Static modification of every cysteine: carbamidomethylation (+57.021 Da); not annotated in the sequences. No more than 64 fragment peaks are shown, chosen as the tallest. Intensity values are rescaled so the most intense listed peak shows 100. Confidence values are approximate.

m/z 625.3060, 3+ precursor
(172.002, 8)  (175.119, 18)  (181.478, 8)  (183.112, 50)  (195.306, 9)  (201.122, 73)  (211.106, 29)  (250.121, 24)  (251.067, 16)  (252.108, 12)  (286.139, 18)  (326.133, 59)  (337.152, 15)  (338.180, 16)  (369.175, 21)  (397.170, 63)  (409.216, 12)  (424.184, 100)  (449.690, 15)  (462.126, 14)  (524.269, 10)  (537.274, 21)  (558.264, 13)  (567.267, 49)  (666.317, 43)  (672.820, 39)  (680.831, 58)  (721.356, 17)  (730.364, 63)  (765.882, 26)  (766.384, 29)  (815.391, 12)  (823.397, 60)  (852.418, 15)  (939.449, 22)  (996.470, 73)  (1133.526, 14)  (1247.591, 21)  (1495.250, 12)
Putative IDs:
  EVDAVINHGSSVEQAYR	0.99
Theoretical neutral mass: 1872.8966 Da
Precursor error: -0.2 ppm
Matched intensity: 68%
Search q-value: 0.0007
Source protein: Glycerol-3-phosphate dehydrogenase [NAD(P)+] (gpsA, A0QRJ6)
Location: 309-325
Neutral mass: 1872.896 Da
Stretches of unproven order: E1-V2, I6-N7, S11-V12
Peak labels: a2 (201.122) | y9 (996.470) | y13^2+ (730.364) | b4-H2O (397.170) | y15^2+ (823.397) | b3-H2O (326.133) | y12^2+ (680.831) | y10^2+ (567.267) | y5 (666.317) | b2-H2O (211.106) | y14^2+ M+1 (766.384) | y14^2+ (765.882) | y8 (939.449) | y4 (537.274) | int. VDA (286.139) | y1 (175.119) | y13-H2O^2+ (721.356) | y2 (338.180) | y7 (852.418) | y10 (1133.526) | y10-H2O^2+ (558.264) | y3 (409.216) | int. NH (252.108)

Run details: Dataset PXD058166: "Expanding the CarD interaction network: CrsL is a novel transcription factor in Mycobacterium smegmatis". The sample material stems from Mycolicibacterium smegmatis. The sample: material: cells; genotype: wild type (untagged); time: exponential phase (6 h); medium: Middlebrook 7H9 with 0.2% glycerol and 0.05% Tween 80; extract: anti-FLAG immunoprecipitation eluate. Protease: trypsin. MS instrument: Orbitrap Fusion Lumos | fragmentation: HCD.